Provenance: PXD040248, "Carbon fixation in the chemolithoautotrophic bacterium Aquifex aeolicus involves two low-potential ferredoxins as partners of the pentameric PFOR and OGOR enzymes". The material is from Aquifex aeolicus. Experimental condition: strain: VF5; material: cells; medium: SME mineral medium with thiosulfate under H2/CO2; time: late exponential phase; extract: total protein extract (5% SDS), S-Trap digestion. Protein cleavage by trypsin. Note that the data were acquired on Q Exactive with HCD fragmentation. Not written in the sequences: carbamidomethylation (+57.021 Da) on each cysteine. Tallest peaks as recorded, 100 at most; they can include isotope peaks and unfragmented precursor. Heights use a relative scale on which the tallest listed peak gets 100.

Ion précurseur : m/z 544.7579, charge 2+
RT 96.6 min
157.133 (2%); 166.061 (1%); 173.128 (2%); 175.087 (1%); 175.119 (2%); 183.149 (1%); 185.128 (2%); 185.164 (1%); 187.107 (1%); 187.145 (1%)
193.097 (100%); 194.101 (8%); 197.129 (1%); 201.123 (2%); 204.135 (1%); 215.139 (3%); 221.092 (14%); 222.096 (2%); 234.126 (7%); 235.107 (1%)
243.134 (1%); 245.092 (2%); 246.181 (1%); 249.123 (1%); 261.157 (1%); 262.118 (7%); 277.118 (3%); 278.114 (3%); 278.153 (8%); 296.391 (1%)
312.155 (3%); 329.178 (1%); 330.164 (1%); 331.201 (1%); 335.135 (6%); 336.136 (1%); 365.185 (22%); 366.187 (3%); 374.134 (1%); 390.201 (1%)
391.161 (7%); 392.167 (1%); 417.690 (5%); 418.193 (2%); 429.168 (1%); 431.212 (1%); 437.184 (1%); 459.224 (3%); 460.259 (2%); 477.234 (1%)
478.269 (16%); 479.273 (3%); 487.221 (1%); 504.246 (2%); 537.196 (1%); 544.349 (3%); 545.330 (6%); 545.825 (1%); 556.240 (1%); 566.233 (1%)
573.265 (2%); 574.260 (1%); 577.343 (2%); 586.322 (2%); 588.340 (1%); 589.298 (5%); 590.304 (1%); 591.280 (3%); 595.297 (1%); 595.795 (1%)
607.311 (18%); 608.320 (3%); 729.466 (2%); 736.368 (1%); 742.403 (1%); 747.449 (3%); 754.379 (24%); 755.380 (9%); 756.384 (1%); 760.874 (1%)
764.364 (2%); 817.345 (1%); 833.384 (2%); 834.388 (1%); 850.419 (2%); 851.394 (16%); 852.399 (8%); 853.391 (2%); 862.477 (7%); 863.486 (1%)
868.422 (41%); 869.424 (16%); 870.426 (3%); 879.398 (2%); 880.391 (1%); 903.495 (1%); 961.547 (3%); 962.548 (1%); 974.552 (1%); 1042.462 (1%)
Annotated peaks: y2 278.153; y3 365.185; y4 478.269; y5 607.311; y6 754.379; y7 868.422; b2 221.092; b3 335.135; y4-H2O 460.259; y5-H2O 589.298; y6-H2O 736.368; y7-H2O 850.419; y7-NH3 851.394; a2 193.097; LS-CO internal 173.128; LS internal 201.123; EL-CO internal 215.139; NF-CO internal 234.126; EL internal 243.134; FE-CO internal 249.123; NF internal 262.118; FE internal 277.118; YN internal 278.114; ELS-H2O internal 312.155; ELS internal 330.164; FEL internal 390.201; NFE internal 391.161; FELS internal 477.234; NFEL internal 504.246; a2 13C 194.101; b2 13C 222.096; b3 13C 336.136; y3 13C 366.187; NFE internal 13C 392.167; y4 13C 479.273; y5-H2O 13C 590.304; y5 13C 608.320; y6 13C 755.380; y6 13C2 756.384; y7-NH3 13C 852.399; y7 13C 869.424; y7 13C2 870.426
Best candidate: GYNFELSMK - 0.99
PTMs: none | Molecular formula: C49H73N11O15S | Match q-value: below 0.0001 | Measured neutral mass: 1087.501 Da | Order taken from the database: G1-Y2, M8-K9